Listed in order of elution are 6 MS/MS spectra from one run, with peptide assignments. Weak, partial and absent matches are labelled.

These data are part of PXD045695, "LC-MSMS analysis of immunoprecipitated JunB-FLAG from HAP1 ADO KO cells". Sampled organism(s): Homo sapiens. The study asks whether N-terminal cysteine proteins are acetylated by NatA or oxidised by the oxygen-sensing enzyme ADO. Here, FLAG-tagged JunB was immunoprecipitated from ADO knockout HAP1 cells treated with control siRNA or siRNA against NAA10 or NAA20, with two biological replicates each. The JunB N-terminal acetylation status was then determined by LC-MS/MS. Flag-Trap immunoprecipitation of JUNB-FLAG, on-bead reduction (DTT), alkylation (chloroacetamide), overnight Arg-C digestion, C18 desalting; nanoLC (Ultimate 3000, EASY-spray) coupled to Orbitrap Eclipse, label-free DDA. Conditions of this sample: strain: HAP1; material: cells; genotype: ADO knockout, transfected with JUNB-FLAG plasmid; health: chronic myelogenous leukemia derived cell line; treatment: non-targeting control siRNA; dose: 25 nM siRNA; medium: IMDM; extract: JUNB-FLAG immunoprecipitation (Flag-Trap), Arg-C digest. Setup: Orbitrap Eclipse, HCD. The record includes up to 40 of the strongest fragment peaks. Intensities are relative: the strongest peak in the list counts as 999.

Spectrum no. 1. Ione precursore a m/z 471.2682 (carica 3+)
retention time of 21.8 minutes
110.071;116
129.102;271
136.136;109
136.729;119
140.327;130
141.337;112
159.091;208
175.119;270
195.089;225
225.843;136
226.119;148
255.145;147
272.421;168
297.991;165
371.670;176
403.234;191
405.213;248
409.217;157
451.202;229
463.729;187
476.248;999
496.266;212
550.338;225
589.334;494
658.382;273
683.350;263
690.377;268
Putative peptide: unassigned

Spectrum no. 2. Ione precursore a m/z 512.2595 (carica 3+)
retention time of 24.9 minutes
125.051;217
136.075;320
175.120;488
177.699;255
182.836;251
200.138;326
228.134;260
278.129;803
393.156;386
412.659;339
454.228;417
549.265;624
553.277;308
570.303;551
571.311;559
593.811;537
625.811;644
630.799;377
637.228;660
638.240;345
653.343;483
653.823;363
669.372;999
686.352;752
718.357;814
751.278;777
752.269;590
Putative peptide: no reliable match

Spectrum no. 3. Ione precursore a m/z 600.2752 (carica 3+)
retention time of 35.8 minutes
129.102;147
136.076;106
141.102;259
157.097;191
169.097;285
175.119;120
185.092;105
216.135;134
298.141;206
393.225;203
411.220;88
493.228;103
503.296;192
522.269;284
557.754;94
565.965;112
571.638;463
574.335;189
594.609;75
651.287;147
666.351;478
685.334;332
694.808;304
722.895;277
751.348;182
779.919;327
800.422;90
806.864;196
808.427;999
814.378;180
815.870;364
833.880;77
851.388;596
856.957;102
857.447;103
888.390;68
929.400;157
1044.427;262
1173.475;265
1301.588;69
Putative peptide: unknown

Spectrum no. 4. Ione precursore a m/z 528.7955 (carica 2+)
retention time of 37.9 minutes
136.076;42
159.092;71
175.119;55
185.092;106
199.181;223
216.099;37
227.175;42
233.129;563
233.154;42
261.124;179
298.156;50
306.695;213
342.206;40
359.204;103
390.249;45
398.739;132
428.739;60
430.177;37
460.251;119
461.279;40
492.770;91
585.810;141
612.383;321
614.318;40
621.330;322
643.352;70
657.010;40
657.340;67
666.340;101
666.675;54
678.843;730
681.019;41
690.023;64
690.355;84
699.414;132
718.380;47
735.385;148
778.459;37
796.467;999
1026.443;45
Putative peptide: unknown

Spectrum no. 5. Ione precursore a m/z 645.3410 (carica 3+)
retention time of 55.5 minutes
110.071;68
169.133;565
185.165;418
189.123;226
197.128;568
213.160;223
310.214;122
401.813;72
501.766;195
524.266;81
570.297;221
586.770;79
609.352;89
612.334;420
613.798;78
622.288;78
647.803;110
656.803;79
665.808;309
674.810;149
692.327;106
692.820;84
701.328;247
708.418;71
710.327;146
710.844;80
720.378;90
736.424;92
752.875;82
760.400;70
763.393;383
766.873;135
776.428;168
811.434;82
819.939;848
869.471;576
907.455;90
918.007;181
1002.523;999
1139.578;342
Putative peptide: no reliable match

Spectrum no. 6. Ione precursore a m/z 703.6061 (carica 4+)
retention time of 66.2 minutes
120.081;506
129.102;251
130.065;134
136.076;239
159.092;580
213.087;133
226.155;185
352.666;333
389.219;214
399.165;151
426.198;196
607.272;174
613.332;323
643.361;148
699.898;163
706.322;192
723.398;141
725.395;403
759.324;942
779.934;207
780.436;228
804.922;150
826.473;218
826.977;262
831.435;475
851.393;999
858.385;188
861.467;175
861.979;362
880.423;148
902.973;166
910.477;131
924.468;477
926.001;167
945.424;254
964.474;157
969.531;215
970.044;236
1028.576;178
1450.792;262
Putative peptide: no confident match